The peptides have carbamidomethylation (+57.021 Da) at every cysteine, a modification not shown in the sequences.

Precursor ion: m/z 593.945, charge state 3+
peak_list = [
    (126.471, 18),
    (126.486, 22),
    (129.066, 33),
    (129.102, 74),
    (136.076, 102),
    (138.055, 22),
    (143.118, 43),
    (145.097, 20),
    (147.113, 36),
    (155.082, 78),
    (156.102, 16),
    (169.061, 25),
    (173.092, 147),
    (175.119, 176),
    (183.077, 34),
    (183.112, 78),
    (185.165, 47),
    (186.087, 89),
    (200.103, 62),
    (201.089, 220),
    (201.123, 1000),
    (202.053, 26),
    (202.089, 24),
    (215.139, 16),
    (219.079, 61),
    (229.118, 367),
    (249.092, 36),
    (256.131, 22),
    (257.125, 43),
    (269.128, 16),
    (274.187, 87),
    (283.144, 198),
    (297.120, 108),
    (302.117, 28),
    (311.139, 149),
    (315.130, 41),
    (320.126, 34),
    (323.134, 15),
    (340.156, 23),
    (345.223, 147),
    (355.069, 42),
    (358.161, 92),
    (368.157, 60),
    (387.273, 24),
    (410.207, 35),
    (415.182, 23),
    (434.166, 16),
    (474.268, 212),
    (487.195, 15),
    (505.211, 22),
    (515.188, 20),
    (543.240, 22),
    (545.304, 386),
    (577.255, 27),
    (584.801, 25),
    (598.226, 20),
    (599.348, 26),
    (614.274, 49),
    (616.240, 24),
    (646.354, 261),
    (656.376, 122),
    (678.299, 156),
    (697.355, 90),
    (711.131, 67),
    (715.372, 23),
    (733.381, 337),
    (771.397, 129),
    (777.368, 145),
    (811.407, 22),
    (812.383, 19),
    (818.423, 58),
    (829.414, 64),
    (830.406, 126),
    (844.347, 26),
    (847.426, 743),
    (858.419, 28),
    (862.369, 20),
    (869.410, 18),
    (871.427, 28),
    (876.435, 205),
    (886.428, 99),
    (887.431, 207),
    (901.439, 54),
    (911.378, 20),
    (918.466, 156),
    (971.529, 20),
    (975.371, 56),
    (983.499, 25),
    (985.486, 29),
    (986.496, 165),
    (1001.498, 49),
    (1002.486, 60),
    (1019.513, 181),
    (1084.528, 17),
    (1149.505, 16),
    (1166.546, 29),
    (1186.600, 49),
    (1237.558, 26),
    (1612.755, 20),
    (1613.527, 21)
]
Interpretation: DLEGQAM(ox)TANSTAEAVR (99%)
Modifications: oxidation on M7 | Chemical formula: C70H118N22O30S | Bonds covered: 15 of 16 | Protein match: Dynein heavy chain, cytoplasmic (SMACR_00761, A0A8S9A2I0) | Measured neutral mass: 1778.813 Da
Ion assignments: 175.12 y1; 274.19 y2; 345.22 y3; 474.27 y4; 545.30 y5; 646.35 y6; 733.38 y7; 847.43 y8; 918.47 y9; 1019.51 y10; 1166.55 y11; 229.12 b2; 358.16 b3; 415.18 b4; 543.24 b5; 614.27 b6; 862.37 b8; 715.37 y7-H2O; 829.41 y8-H2O; 830.41 y8-NH3; 901.44 y9-NH3; 1001.50 y10-H2O; 1002.49 y10-NH3; 844.35 b8-H2O; 201.12 a2; 145.10 internal TA-CO; 155.08 internal TA-H2O; 173.09 internal TA; 186.09 internal GQ; 200.10 internal QA; 219.08 internal AM(ox); 249.09 internal M(ox)T; 257.13 internal GQA; 297.12 internal EGQ-H2O; 302.12 internal AM(ox)T-H2O; 315.13 internal EGQ; 320.13 internal AM(ox)T
Another precursor seems to contribute: FYVVTNAGCR, 2+, precursor 593.79. Ions: 311.14 b2; 410.21 b3; 577.26 y5; 678.30 y6; 777.37 y7; 876.44 y8

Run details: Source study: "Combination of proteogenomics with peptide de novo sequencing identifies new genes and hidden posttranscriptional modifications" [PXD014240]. The sample is from Sordaria macrospora. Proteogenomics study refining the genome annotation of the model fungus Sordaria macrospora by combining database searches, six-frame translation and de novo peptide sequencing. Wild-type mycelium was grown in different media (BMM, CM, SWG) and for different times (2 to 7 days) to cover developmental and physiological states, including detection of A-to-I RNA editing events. Sample conditions: strain: R19027 (wild type); genotype: wild type; genome: PRJNA391581; material: mycelium; time: 7 days; medium: BMM liquid medium; method: trypsin digestion, pH 8. The digestion used trypsin.